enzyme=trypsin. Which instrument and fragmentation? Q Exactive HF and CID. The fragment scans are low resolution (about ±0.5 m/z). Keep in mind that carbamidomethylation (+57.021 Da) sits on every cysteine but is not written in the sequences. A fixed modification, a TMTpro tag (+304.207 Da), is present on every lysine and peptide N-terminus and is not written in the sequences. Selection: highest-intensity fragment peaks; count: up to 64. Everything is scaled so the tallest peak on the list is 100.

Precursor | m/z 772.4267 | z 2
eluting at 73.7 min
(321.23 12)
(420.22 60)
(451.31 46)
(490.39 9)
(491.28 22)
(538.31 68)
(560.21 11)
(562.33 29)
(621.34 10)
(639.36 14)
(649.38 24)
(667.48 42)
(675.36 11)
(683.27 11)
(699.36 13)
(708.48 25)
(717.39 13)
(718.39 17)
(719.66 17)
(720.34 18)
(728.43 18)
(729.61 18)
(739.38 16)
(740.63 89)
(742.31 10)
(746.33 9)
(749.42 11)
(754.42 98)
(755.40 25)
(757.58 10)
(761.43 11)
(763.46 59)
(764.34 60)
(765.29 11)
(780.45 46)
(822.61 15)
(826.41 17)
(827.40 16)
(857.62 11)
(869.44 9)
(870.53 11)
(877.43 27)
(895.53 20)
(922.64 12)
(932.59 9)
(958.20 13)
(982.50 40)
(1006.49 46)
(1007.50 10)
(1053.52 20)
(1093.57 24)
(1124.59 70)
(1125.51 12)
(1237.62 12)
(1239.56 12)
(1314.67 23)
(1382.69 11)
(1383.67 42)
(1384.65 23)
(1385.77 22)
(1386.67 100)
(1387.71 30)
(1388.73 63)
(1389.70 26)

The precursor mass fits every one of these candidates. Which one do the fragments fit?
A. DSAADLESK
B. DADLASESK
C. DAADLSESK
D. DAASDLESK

Choice D (DAASDLESK). The matched b and y ions number 13 for A, 13 for B, 13 for C and 16 for D.

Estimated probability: 99%
Identified fragments:
1124.59: y8
538.31: y2
764.34: b5
420.22: b1
763.46: precursor-H2O++
1006.49: b7
780.45: y4
451.31: y1
667.48: y3
982.50: y6
562.33: b3
877.43: b6
1093.57: b8
649.38: b4
491.28: b2
1053.52: y7
895.53: y5
1125.51: y8 M+1
765.29: b5 M+1
621.34: a4
1007.50: b7 M+1
746.33: b5-H2O